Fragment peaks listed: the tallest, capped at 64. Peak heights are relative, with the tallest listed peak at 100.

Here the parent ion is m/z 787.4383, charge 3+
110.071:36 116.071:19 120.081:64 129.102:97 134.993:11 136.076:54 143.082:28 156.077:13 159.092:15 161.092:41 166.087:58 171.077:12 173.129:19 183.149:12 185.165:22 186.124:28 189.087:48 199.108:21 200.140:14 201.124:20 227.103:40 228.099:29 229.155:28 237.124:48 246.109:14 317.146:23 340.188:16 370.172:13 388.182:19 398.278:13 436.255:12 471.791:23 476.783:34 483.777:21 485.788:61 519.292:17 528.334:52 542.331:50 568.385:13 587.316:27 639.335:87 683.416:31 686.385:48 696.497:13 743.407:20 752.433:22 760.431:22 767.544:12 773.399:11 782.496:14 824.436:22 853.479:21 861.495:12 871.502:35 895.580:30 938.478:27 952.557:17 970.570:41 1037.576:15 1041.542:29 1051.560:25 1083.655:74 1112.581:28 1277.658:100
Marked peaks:
120.081,immonium F
143.082,internal AA
161.092,a2+
166.087,y1+
171.077,b2-H2O+
186.124,internal GK
189.087,b2+
199.108,internal PE-CO
200.140,internal AK
227.103,internal PE
228.099,b3-H2O+
237.124,y2+
246.109,b3+
317.146,b4+
340.188,internal IPE
370.172,b5-H2O+
388.182,b5+
398.278,internal GKVI
436.255,b10++
476.783,b11-H2O++
485.788,b11++
542.331,b12++
587.316,b7+
639.335,y12++
686.385,b8+
743.407,b9+
760.431,b16-NH3++
824.436,y8+
861.495,b18++
871.502,b10+
938.478,y9+
952.557,b11-H2O+
970.570,b11+
1051.560,y10+
1083.655,b12+
1277.658,y12+
First choice: STGAAKAVGKVIPELNGKLTGMAF
P(correct): 50%
Could also be: STGAAKAVGKVLPELNGKLTGMAF, probability 50%
Measured neutral mass: 2359.293 Da

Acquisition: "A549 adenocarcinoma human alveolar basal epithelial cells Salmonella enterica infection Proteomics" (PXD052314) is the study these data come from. Species in the dataset: Escherichia coli and Homo sapiens. Proteolytic digestion was not part of the sample preparation. Instrument: Orbitrap Exploris 480; fragmentation: HCD.